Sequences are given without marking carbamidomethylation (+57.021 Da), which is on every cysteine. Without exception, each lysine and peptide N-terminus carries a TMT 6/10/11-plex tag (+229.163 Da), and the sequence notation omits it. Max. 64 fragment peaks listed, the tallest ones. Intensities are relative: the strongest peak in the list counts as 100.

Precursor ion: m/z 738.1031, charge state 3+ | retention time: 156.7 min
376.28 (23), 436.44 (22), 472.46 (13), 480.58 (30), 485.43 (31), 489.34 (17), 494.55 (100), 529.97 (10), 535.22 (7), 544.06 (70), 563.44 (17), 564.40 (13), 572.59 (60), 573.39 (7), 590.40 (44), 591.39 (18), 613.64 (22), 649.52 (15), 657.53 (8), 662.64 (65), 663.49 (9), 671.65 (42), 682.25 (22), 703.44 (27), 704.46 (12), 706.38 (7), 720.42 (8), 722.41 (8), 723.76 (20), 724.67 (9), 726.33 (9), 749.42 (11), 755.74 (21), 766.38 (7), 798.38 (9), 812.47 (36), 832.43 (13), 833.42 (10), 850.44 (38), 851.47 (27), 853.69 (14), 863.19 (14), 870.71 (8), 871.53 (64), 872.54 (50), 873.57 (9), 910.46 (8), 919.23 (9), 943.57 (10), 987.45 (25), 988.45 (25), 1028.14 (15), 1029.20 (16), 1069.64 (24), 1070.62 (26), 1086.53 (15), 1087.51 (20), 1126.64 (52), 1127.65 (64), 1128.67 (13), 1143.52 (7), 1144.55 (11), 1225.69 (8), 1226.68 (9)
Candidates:
* GYIWTHVGPTPAITIK (0.99)
Modifications: only the fixed ones | Chemical formula: C100[13C]8H168N22[15N]2O25 | Mass error: +2.4 ppm | Explained intensity: 51% | Bond coverage: 10 of 15 | Protein match: GATA zinc finger domain-containing protein 1 (GATAD1, Q8WUU5) | Protein positions: 247-262 | Order not fixed by the main ion series: G1-W4, P9-T10, P11-A12
Interpreted peaks: 376.28: y_1, 436.44: y_6(2+), 489.34: y_2, 494.55: b_6(2+), 544.06: b_7(2+), 563.44: b_8-H2O(2+) or b_3, 572.59: b_8(2+), 590.40: y_3, 591.39: y_3 13C, 613.64: y_10(2+), 671.65: b_10(2+), 703.44: y_4, 704.46: y_4 13C, 749.42: b_4, 832.43: b_5-H2O, 850.44: b_5, 871.53: y_6, 919.23: b_15(2+), 987.45: b_6, 1069.64: y_8, 1086.53: b_7, 1126.64: y_9, 1143.52: b_8, 1225.69: y_10

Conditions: This sample is of Homo sapiens origin. Conditions of this sample: run type: fraction series; strain: Jurkat; material: cells; health: T-cell acute lymphoblastic leukemia cell line; time: 4 hours; tmt channels: vehicle (DMSO) x3, ALV1 1 µM, ALV2 1 µM; fraction: 4. Protease for the digest: trypsin. For these measurements the instrument was Orbitrap Fusion Lumos and fragmentation was done by CID. MS2 resolution: low (0.5 m/z tolerance).